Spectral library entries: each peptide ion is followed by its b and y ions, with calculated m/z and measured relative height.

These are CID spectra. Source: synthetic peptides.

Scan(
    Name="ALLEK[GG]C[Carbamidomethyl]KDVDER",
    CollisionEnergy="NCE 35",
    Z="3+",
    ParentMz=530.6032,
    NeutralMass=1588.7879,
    moz=[175.119, 185.128, 298.213, 304.162, 381.193, 419.188, 427.255, 461.208, 479.263, 518.257, 582.277, 586.311, 633.284, 643.824, 646.799, 669.393, 703.341, 759.883, 829.424],
    relInt=[1, 5, 2, 15, 1, 2, 1, 3, 3, 4, 6, 2, 6, 20, 18, 1, 100, 2, 1],
    assignment=["y(1)", "b(2)", "b(3)", "y(2)", "y(6)(2+)", "y(3)", "b(4)", "y(7)(2+)", "b(7)(2+)", "y(4)", "y(8)(2+)", "b(9)(2+)", "y(5)", "b(10)(2+)", "y(9)(2+)", "b(5)", "y(10)(2+)", "y(11)(2+)", "b(6)"]
)

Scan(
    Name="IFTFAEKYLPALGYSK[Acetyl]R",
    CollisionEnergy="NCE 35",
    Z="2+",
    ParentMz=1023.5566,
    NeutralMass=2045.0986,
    moz=[345.224, 362.207, 432.257, 467.261, 523.803, 557.303, 580.313, 595.320, 605.335, 641.348, 652.341, 669.382, 697.890, 709.356, 733.904, 765.425, 769.422, 836.462, 837.451, 842.956, 851.448, 893.480, 933.515, 936.501, 967.015, 1000.514, 1046.599, 1113.598, 1209.663, 1210.651, 1281.688, 1337.758, 1394.772, 1466.800, 1537.837, 1614.857, 1684.906, 1871.994],
    relInt=[1, 1, 2, 3, 1, 2, 4, 2, 2, 2, 15, 3, 2, 5, 2, 8, 4, 5, 8, 3, 1, 5, 100, 2, 1, 23, 32, 28, 44, 40, 2, 16, 5, 12, 5, 2, 1, 1],
    assignment=["y(2)", "b(3)", "y(3)", "y(8)(2+)", "y(9)(2+)", "b(9)(2+)", "b(5)", "y(4)", "y(10)(2+)", "b(11)(2+)", "y(5)", "y(11)(2+)", "b(12)(2+)", "b(6)", "y(12)(2+)", "y(6)", "y(13)(2+)", "y(7)", "b(7)", "y(14)(2+)", "b(15)(2+)", "y(15)(2+)", "y(8)", "b(16)(2+)", "y(16)(2+)", "b(8)", "y(9)", "b(9)", "y(10)", "b(10)", "b(11)", "y(11)", "b(12)", "y(12)", "y(13)", "b(14)", "y(14)", "b(16)"]
)

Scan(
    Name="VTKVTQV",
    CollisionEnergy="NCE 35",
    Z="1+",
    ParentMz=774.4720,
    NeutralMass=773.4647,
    moz=[246.145, 329.218, 347.193, 428.287, 446.261, 529.334, 574.356, 657.393, 675.404],
    relInt=[1, 22, 4, 51, 5, 34, 22, 100, 16],
    assignment=["y(2)", "b(3)", "y(3)", "b(4)", "y(4)", "b(5)", "y(5)", "b(6)", "y(6)"]
)